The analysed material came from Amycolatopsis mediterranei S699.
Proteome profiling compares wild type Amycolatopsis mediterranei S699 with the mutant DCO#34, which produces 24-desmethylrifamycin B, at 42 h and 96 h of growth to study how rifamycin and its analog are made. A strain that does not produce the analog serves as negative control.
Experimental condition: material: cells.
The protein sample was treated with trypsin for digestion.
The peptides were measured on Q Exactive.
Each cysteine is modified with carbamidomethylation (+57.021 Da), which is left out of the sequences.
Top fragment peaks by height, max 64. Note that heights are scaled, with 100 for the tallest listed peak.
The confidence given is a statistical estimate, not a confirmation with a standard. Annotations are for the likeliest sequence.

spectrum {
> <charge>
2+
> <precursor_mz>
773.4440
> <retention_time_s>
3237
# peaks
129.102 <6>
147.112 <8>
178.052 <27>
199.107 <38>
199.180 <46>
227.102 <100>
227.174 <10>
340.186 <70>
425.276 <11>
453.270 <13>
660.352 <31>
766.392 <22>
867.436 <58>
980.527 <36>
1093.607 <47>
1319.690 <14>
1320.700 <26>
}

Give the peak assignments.
147.112 y1
766.392 y6
867.436 y7
980.527 y8
1093.607 y9
1319.690 y11
660.352 y11++
227.174 b2
453.270 b4
129.102 y1-H2O
199.180 a2
425.276 a4
199.107 PE-CO internal
227.102 PE internal
340.186 LPE internal

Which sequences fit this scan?
1. LLPELITYEDVLK (prob. 99%)

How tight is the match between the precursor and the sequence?
+2.1 ppm, based on a calculated m/z of 773.4424.